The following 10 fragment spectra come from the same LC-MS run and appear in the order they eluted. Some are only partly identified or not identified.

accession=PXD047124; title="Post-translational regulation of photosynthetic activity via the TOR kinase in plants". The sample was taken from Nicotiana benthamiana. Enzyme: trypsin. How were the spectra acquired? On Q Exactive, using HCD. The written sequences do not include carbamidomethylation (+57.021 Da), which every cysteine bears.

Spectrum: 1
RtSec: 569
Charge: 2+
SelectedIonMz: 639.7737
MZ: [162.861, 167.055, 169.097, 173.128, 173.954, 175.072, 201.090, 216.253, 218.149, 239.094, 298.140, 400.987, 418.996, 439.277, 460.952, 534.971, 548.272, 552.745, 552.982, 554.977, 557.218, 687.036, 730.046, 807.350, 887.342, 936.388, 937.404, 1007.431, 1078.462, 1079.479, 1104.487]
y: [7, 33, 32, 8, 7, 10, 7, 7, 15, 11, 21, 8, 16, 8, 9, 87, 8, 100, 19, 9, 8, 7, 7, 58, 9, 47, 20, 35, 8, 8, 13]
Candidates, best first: {"SSPAEGSDSAGDAK": 0.90}
Modifications: none
Calculated monoisotopic mass: 1277.5372 Da
Error: -3.4 ppm
Bond coverage: 6 of 13
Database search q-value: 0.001
Fragment ions:
* 552.745 = y12 2+
* 807.350 = y9
* 936.388 = y10
* 1007.431 = y11
* 169.097 = internal PA
* 298.140 = internal PAE
* 218.149 = y2
* 1104.487 = y12
* 175.072 = b2
* 557.218 = internal PAEGSD
* 548.272 = y6
* 201.090 = internal AE

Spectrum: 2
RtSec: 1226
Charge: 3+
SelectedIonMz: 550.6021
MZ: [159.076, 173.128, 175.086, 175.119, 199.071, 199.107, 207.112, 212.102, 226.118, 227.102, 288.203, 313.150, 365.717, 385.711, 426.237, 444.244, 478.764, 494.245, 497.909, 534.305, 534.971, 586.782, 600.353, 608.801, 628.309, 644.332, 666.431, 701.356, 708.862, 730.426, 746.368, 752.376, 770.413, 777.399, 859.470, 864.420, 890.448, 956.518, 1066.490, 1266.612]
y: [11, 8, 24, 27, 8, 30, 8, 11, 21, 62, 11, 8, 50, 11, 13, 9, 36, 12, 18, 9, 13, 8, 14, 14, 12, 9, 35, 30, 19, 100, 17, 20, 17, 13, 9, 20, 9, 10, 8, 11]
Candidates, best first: {"SAPQSIW(ox)YGEDRPK": 0.40, "anything else": 0.60}
Fragment ions:
* 701.356 = y6
* 864.420 = y7
* 497.909 = y12 3+
* 746.368 = y12 2+
* 159.076 = b2
* 1266.612 = y10
* 644.332 = y5
* 1066.490 = y8

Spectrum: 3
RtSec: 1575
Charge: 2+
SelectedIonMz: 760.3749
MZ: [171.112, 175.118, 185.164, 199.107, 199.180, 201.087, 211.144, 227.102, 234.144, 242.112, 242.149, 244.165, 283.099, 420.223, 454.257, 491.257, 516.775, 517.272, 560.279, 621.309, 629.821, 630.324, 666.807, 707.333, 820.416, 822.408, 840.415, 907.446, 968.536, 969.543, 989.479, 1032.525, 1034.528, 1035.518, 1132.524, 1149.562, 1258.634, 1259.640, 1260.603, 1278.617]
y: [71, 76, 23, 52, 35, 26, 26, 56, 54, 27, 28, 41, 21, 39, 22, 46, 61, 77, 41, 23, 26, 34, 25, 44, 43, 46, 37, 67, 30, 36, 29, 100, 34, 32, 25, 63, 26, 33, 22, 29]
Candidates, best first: {"GLAENQSLSEAWSK": 0.99}
Modifications: none
Calculated monoisotopic mass: 1518.7314 Da
Error: +2.5 ppm
Bond coverage: 8 of 13
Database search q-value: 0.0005
Fragment ions:
* 171.112 = b2
* 907.446 = y8
* 234.144 = y2
* 491.257 = y4
* 707.333 = y6
* 820.416 = y7
* 420.223 = y3
* 242.149 = b3
* 1132.524 = y10-NH3
* 666.807 = y12-NH3 2+

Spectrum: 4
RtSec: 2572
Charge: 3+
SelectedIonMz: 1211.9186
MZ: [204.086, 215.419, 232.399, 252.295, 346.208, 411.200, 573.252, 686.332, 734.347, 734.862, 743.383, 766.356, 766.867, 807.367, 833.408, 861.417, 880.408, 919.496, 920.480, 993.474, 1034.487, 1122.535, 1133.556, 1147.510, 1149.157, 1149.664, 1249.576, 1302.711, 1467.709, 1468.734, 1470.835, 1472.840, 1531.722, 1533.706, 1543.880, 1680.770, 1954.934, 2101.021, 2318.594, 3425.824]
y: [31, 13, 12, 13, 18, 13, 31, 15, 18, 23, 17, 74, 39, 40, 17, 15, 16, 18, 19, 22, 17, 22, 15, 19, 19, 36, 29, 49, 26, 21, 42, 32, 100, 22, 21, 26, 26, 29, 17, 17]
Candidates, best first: {"TAVDDALFADYKPTNAFLFPGQGAQSVGM(ox)GAEAQK selected as M+2": 0.85, "anything else": 0.15}
Modifications: oxidation on M29
Calculated monoisotopic mass: 3630.7301 Da
Bond coverage: 9 of 34
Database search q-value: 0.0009
Fragment ions:
* 1531.722 = y16
* 766.356 = y16 2+
* 807.367 = y8
* 573.252 = b6
* 1249.576 = y13
* 2101.021 = b19
* 1467.709 = y16-CH4SO
* 1680.770 = y32 2+
* 993.474 = y10
* 346.208 = y3
* 833.408 = b8
* 686.332 = b7
* 411.200 = internal PGQGA

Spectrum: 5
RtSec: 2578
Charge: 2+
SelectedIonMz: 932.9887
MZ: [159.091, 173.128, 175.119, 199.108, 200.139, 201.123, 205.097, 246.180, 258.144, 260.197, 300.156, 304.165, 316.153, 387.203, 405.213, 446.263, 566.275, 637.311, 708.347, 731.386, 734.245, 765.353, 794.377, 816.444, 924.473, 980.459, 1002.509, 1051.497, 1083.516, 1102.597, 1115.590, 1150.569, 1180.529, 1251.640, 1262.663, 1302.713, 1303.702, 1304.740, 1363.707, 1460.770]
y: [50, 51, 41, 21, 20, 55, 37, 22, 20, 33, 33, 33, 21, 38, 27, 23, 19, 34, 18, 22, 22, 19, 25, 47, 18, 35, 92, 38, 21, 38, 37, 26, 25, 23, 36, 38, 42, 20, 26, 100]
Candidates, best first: {"FGVTPTFLAN(deam)ADQLEIK": 0.98}
Modifications: deamidation on N10
Calculated monoisotopic mass: 1863.9618 Da
Error: +0.5 ppm
Bond coverage: 9 of 16
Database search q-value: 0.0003
Fragment ions:
* 1460.770 = y13
* 1002.509 = y9
* 816.444 = y7
* 387.203 = b4-H2O
* 205.097 = b2
* 1115.590 = y10
* 1262.663 = y11
* 304.165 = b3
* 300.156 = internal TPT
* 260.197 = y2
* 405.213 = b4
* 1363.707 = y12
* 258.144 = internal GVT
* 924.473 = precursor-NH3 2+

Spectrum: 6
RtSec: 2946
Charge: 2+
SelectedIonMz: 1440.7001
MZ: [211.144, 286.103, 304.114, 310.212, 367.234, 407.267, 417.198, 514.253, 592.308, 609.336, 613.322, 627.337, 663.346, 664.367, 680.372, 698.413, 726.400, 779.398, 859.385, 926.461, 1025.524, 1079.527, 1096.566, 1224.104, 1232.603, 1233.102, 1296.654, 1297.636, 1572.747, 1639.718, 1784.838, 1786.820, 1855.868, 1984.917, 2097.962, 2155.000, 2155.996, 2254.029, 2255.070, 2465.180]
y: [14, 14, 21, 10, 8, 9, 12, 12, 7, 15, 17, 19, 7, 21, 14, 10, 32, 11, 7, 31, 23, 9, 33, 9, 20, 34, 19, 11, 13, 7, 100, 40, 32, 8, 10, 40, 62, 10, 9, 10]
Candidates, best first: {"SSELPLVGNQAPDFEAEAVFDQEFIK": 0.99}
Modifications: none
Calculated monoisotopic mass: 2879.3865 Da
Error: -0.3 ppm
Bond coverage: 16 of 25
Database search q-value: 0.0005
Fragment ions:
* 1784.838 = b17
* 2155.996 = y19 isotope
* 2155.000 = y19
* 1233.102 = y22 2+ isotope
* 1096.566 = b11
* 1855.868 = b18
* 726.400 = b7
* 926.461 = y7
* 1025.524 = b10
* 664.367 = y5
* 304.114 = b3
* 1232.603 = y22 2+
* 627.337 = b6
* 1296.654 = y11
* 609.336 = internal PLVGNQ
* 286.103 = b3-H2O
* 211.144 = internal LP
* 1572.747 = y13
* 417.198 = b4
* 514.253 = b5
* 779.398 = y6
* 310.212 = internal PLV
* 2254.029 = y20
* 2097.962 = y18
* 698.413 = a7
* 1224.104 = y22-NH3 2+
* 407.267 = y3
* 1079.527 = b11-NH3
* 367.234 = internal PLVG

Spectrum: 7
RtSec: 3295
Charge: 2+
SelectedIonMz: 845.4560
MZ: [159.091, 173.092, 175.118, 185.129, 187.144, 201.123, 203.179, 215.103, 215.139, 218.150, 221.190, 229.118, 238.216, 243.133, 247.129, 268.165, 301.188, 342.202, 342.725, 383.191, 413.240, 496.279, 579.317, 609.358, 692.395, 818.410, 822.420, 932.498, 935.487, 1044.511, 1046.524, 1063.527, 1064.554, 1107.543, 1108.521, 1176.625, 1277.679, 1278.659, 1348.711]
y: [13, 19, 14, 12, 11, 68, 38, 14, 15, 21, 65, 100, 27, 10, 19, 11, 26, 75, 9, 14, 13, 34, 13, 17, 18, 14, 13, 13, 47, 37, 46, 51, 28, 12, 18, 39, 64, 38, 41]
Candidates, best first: {"DLLATIQQN(deam)LFDVAK": 0.70, "DLLATIQQ(deam)NLFDVAK": 0.25}
Too few site-determining ions to place the modification firmly.
Fragment ions (top candidate):
* 229.118 = b2
* 342.202 = b3
* 201.123 = a2
* 1277.679 = y11
* 1063.527 = y9
* 935.487 = y8
* 1046.524 = y9-NH3
* 1348.711 = y12
* 1176.625 = y10
* 496.279 = b5-H2O
* 218.150 = y2
* 173.092 = internal AT
* 692.395 = y6
* 609.358 = b6-H2O
* 215.139 = internal TI
* 215.103 = internal DV
* 579.317 = y5
* 413.240 = b4
* 185.129 = internal LA
* 187.144 = internal TI-CO

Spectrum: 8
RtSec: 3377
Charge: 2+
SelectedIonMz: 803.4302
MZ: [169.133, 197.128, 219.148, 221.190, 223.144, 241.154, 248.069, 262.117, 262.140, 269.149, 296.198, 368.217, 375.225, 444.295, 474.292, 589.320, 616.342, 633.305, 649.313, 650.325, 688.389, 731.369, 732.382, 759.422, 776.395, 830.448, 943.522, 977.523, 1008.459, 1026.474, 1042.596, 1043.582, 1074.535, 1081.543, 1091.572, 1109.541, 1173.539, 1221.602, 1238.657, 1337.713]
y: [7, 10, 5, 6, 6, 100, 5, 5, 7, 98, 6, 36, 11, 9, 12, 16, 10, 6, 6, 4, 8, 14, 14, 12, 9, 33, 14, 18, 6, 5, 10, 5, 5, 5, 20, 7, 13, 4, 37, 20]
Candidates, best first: {"(+26)-EIVFNFAAVDVLDK": 0.90}
Modifications: an acetaldehyde adduct on the N-terminus
Calculated monoisotopic mass: 1604.8450 Da
Error: +0.5 ppm
Bond coverage: 11 of 13
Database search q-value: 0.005
Fragment ions:
* 241.154 = a2
* 269.149 = b2
* 1238.657 = y11
* 368.217 = b3
* 830.448 = y8
* 1091.572 = y10
* 1337.713 = y12
* 977.523 = y9
* 589.320 = y5
* 759.422 = y7
* 474.292 = y4
* 375.225 = y3
* 776.395 = b6
* 688.389 = y6
* 262.140 = y2
* 262.117 = internal FN
* 1074.535 = y10-NH3
* 1221.602 = y11-NH3

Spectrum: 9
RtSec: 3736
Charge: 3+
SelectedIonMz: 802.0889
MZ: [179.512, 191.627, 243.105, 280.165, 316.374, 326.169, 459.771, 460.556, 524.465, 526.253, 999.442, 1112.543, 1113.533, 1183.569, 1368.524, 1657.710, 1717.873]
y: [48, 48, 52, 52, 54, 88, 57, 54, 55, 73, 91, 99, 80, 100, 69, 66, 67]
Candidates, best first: {"GNPDIVPSILTLALNDIMTYDK selected as M+1": 0.60, "anything else": 0.40}
Fragment ions:
* 1183.569 = y10
* 1112.543 = y9
* 999.442 = y8
* 326.169 = internal PDI
* 526.253 = y4

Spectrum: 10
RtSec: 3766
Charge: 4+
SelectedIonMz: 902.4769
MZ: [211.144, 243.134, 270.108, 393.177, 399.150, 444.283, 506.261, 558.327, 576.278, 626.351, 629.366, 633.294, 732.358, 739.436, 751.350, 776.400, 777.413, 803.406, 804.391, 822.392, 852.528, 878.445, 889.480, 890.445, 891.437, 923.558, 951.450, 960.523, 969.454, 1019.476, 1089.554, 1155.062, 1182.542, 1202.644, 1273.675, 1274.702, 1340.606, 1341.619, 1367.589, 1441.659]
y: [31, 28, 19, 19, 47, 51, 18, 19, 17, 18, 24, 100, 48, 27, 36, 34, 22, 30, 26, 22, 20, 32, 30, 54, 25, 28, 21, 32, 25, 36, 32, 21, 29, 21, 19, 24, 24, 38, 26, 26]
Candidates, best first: {"ELLSSYEFPGDEIPIISGSALLALEALM(ox)ANPSIK selected as M+2": 0.90}
Modifications: oxidation on M28
Calculated monoisotopic mass: 3603.8634 Da
Bond coverage: 13 of 33
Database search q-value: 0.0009
Fragment ions:
* 444.283 = y4
* 399.150 = internal PGDE
* 776.400 = y7
* 1089.554 = y10
* 960.523 = y9
* 889.480 = y8
* 243.134 = b2
* 1367.589 = b12
* 804.391 = b7-H2O
* 969.454 = b8
* 629.366 = y6
* 822.392 = b7
* 951.450 = b8-H2O
* 1202.644 = y11
* 558.327 = y5
* 1273.675 = y12
* 270.108 = internal PGD